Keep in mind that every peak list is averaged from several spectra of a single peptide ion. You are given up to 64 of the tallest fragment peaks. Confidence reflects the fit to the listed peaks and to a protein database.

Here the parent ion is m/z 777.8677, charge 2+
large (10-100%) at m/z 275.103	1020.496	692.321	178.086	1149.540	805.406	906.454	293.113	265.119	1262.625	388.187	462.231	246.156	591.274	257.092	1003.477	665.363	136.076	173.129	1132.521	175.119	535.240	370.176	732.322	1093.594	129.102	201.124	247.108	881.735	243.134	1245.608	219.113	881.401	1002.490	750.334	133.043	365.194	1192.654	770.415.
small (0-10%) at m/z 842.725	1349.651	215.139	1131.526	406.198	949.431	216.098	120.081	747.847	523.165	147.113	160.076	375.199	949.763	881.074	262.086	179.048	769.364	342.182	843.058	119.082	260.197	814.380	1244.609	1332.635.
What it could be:
- [Acetyl]-YSLENTLTESEAR, firm
Mods: acetylation on the N-terminus
Explained intensity: 78%
Cleavages seen: 12 of 12
From protein: Keratin, type I cuticular Ha3-II (KRT33B, Q14525)
Residues the ladder does not order: none
Ion assignments:
  175.119 y1
  246.156 y2
  375.199 y3
  462.231 y4
  591.274 y5
  692.321 y6
  805.406 y7
  906.454 y8
  1020.496 y9
  1149.540 y10
  1262.625 y11
  1349.651 y12
  293.113 b2
  406.198 b3
  535.240 b4
  750.334 b6
  1002.490 y9-H2O
  1003.477 y9-NH3
  1131.526 y10-H2O
  1132.521 y10-NH3
  1244.609 y11-H2O
  1245.608 y11-NH3
  1332.635 y12-NH3
  275.103 b2-H2O
  388.187 b3-H2O
  732.322 b6-H2O
  178.086 a1
  265.119 a2
  173.129 int SL-CO
  201.124 int SL
  215.139 int TL
  216.098 int NT
  243.134 int LE
  136.076 immonium Y

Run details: Species sampled: Homo sapiens. MS/MS fragmentation: HCD.